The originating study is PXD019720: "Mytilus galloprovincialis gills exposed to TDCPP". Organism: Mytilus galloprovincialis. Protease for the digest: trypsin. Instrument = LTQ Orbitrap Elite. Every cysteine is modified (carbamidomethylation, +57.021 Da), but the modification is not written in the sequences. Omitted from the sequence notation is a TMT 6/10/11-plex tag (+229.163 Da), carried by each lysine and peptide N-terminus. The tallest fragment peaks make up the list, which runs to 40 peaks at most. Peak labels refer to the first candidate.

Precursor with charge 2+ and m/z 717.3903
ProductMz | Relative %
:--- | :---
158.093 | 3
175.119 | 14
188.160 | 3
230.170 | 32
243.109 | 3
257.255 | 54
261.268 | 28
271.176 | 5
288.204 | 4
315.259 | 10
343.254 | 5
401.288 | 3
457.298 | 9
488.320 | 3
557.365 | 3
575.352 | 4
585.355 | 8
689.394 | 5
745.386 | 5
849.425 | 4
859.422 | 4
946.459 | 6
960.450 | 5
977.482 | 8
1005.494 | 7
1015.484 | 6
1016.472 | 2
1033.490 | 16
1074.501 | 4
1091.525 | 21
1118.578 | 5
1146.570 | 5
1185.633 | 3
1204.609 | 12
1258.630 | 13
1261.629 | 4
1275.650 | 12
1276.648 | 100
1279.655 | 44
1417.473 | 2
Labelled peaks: 158.093 = y1-NH3, 175.119 = y1, 230.170 = whole tag, 271.176 = y2-NH3, 288.204 = y2, 315.259 = a1, 343.254 = b1, 401.288 = y3, 457.298 = b2, 488.320 = y4, 557.365 = a3, 575.352 = y5, 585.355 = b3, 689.394 = y6, 745.386 = b4, 849.425 = y7, 859.422 = b5, 946.459 = b6, 960.450 = y8-NH3, 977.482 = y8, 1005.494 = a7, 1015.484 = b7-H2O, 1016.472 = b7-NH3, 1033.490 = b7, 1074.501 = y9-NH3, 1091.525 = y9, 1118.578 = a8, 1146.570 = b8
ID: LNQCNSSLIR - very strong, 99%
Modifications: only the fixed ones
Bond coverage: 9 of 9
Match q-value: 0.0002
Protein's organism: Mytilus galloprovincialis
Measured neutral mass: 1432.766 Da